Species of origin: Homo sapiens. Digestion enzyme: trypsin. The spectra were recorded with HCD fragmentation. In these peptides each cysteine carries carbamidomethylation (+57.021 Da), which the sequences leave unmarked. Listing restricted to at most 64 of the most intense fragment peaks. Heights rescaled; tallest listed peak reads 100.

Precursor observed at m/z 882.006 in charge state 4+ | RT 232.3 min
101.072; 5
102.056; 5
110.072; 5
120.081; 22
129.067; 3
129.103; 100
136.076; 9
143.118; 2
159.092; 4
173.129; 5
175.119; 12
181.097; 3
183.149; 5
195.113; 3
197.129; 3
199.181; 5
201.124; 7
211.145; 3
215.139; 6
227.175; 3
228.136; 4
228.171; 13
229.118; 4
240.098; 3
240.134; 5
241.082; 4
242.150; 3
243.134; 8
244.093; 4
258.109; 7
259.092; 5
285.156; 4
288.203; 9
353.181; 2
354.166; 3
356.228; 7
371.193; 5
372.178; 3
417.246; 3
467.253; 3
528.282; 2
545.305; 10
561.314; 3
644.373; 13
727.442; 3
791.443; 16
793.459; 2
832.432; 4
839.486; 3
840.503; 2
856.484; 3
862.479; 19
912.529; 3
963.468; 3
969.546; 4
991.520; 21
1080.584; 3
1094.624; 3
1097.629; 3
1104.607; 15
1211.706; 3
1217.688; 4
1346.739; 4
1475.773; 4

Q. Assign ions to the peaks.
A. [(120.081, "imm F"), (991.520, "y8"), (862.479, "y7"), (791.443, "y6"), (1104.607, "y9"), (644.373, "y5"), (228.171, "b2"), (175.119, "y1"), (545.305, "y4"), (288.203, "y2"), (356.228, "b3"), (101.072, "imm Q"), (371.193, "QEL internal"), (102.056, "imm E"), (1217.688, "y10"), (1475.773, "y12"), (1346.739, "y11"), (354.166, "LEE-H2O internal"), (211.145, "b2-NH3"), (417.246, "y3"), (372.178, "LEE internal"), (353.181, "QEL-H2O internal"), (528.282, "y4-NH3")]

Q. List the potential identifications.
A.
1. VKQELLEEVKKELQKVKEEIIEAFVQELR: 0.99

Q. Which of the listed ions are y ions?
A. y1, y2, y3, y4, y5, y6, y7, y8, y9, y10, y11 and y12.

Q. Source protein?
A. Vasodilator-stimulated phosphoprotein (VASP, P50552), residues 347 to 375.

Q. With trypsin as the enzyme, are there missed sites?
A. The missed-cleavage count is 5, with no cut after K2, K10, K11, K15 and K17.